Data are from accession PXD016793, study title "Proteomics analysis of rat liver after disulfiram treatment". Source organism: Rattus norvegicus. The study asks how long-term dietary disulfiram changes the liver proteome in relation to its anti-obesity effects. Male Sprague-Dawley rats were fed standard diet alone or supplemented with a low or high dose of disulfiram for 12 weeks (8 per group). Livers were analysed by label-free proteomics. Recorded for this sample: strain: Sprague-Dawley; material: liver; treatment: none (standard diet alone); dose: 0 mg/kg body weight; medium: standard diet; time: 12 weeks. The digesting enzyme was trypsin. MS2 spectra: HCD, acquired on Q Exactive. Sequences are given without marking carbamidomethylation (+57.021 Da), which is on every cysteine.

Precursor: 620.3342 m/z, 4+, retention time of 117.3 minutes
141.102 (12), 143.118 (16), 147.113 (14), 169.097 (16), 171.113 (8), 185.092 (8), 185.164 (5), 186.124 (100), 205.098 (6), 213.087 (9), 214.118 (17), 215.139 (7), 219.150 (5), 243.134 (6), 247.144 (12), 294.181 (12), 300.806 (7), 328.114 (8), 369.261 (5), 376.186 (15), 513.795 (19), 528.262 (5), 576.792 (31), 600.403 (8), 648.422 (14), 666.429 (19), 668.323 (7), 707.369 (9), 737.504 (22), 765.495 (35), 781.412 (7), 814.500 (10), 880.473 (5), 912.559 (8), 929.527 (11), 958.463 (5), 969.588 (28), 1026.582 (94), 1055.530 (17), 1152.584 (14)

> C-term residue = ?
The residue is lysine (K).

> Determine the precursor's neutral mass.
Mass (neutral) 2477.308 Da, computed as (m/z − 1.00728) × 4.

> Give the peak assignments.
- b7, 765.495
- y11 2+, 576.792
- b9, 969.588
- a7, 737.504
- b6, 666.429
- y10, 1055.530
- y1, 147.113
- b6-H2O, 648.422
- y11, 1152.584
- y2, 294.181
- y6, 707.369
- b8, 912.559
- b3, 369.261
- y10 2+, 528.262
- y9, 958.463
- a2, 185.164

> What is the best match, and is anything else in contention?
#1 VIRPLSVFGLEDPPGGHGEVQFK - 99%

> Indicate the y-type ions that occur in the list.
y1, y2, y6, y9, y10 and y11.

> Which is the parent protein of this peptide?
Acyl-CoA dehydrogenase family, member 10 (Acad10, A0ABZ3NNP8), residues 868 to 890.

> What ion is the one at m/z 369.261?
m/z 369.261 is due to b3, that is, the first 3 residues (VIR), charge 1+.